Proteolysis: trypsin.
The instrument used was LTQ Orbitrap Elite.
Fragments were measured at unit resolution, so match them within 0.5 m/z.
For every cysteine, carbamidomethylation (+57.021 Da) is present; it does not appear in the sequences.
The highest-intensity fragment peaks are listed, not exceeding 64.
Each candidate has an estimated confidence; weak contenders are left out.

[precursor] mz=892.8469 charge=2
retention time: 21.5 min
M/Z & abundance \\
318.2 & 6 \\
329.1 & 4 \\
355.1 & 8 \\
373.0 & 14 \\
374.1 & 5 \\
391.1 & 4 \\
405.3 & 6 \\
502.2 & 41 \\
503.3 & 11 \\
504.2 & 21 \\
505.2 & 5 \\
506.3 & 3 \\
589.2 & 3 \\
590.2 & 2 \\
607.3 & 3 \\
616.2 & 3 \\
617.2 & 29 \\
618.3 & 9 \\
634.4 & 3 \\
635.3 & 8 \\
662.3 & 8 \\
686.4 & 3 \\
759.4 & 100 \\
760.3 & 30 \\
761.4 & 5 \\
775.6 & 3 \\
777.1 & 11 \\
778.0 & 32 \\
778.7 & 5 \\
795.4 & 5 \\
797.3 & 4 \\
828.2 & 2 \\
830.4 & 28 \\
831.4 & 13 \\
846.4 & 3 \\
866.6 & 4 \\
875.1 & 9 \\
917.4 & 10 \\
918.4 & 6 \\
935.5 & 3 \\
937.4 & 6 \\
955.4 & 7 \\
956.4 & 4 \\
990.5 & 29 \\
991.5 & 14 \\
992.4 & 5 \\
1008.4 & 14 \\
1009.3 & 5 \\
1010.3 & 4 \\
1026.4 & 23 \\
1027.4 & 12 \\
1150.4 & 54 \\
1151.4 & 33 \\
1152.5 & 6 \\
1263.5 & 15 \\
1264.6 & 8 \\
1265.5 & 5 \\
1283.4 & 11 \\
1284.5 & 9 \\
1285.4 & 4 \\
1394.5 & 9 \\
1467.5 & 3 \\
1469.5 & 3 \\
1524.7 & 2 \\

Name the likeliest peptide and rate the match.
- ETCMLCCAPCPSGGGK | 99%

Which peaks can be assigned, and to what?
ion	m/z
y4	318.2
b3-H2O	373.0
b3	391.1
y5	405.3
y6	502.2
y6 13C	503.3
b4-H2O	504.2
a5	607.3
b5-H2O	617.2
b5-H2O 13C	618.3
b5	635.3
y7	662.3
y8	759.4
y8 13C	760.3
b6-H2O	777.1
y14^2	778.0
b6	795.4
y9	830.4
y9 13C	831.4
b7-H2O	937.4
b7	955.4
b7 13C	956.4
y10	990.5
y10 13C	991.5
b8-H2O	1008.4
b8-H2O 13C	1009.3
b8	1026.4
b8 13C	1027.4
y11	1150.4
y11 13C	1151.4
y12	1263.5
y12 13C	1264.6
b10	1283.4
b10 13C	1284.5
y13	1394.5
b12	1467.5

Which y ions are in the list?
y4, y5, y6, y7, y8, y9, y10, y11, y12, y13 and y14.

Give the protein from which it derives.
RanBP2-type domain-containing protein (36E18.35, Q586P0), residues 200 to 215.

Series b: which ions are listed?
b3, b5, b6, b7, b8, b10 and b12.